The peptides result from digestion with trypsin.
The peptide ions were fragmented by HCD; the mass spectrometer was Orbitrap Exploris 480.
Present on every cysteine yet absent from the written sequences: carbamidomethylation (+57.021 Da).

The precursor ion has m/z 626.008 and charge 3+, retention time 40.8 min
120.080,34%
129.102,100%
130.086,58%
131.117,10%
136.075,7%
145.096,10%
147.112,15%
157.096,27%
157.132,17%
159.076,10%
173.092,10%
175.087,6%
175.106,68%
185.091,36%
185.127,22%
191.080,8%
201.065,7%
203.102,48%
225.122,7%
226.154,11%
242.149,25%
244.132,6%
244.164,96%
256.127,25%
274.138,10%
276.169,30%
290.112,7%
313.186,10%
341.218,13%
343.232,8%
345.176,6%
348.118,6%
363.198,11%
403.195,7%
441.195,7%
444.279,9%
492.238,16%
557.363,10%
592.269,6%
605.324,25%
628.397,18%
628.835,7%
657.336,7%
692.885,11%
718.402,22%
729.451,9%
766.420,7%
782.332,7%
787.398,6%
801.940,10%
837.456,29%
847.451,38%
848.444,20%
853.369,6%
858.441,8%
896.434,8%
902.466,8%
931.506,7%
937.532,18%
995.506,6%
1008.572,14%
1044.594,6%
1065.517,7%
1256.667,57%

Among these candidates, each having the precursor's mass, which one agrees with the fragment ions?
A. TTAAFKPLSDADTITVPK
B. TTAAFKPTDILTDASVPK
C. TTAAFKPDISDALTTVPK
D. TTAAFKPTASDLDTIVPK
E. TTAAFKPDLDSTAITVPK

Choice E, TTAAFKPDLDSTAITVPK.

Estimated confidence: 0.99
Assignments:
y(1)-18	129.102
y(2)	244.164
a(2)	175.106
y(1)-17	130.086
y(12)	1256.667
b(2)	203.102
b(2)-18	185.091
immonium F	120.080
internal FK	276.169
y(16)^2	837.456
b(3)-18	256.127
internal AI	185.127
y(6)	628.397
internal AI-28	157.132
b(5)	492.238
y(1)	147.112
y(13)^2	692.885
y(2)-18	226.154
y(15)^2	801.940
internal TA-28	145.096
internal TA	173.092
b(3)	274.138
y(5)	557.363
y(4)	444.279
y(7)	729.451
y(3)	343.232
y(14)^2	766.420
internal PDLD	441.195
y(9)	931.506
y(12)^2	628.835
y(10)	1044.594
b(4)	345.176